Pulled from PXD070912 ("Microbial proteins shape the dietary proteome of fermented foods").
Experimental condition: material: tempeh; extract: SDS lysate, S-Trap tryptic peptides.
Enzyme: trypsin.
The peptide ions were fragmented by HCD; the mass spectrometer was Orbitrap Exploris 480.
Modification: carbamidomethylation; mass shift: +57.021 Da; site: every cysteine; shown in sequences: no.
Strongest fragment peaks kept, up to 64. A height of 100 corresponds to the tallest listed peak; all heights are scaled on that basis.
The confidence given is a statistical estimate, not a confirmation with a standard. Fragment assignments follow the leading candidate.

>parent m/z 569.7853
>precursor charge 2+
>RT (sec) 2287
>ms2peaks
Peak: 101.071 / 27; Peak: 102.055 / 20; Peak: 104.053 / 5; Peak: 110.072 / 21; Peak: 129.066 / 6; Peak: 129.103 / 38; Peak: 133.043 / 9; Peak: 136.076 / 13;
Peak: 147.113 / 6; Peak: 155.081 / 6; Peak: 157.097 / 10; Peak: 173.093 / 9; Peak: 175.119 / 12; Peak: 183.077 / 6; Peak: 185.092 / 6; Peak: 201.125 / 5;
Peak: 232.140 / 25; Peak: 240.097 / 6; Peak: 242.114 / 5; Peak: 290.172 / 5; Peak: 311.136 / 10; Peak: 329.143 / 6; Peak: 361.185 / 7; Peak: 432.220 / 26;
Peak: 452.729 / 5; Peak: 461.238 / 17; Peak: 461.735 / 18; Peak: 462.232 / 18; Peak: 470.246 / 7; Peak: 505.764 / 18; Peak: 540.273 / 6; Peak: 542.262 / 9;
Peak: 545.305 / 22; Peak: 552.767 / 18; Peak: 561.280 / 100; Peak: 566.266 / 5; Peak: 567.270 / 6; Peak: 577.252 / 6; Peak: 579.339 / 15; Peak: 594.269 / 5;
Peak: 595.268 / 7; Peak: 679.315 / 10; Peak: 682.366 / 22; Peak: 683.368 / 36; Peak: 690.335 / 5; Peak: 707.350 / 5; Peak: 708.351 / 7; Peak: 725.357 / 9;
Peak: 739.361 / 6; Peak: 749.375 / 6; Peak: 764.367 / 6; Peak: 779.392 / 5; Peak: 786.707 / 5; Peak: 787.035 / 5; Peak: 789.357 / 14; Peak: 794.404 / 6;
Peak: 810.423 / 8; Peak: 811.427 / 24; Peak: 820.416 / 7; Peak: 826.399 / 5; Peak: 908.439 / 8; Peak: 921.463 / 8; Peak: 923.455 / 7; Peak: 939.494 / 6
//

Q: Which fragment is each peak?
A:
  175.119 y1+
  232.140 y2+
  361.185 y3+
  432.220 y4+
  545.305 y5+
  682.366 y6+
  810.423 y7+
  329.143 b3+
  594.269 b5+
  707.350 b6+
  921.463 y8-NH3+
  461.238 y8-NH3++
  183.077 b2-H2O+
  311.136 b3-H2O+
  102.055 a1+
  173.093 a2+
  566.266 a5+
  561.280 precursor-NH3++
  101.071 imm. Q
  110.072 imm. H
  461.735 y8-NH3++ M+1
  462.232 y8-NH3++ M+2

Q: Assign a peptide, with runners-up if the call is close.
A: EAQQHLAEGR (prob. 0.99)

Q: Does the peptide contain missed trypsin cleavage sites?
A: None present.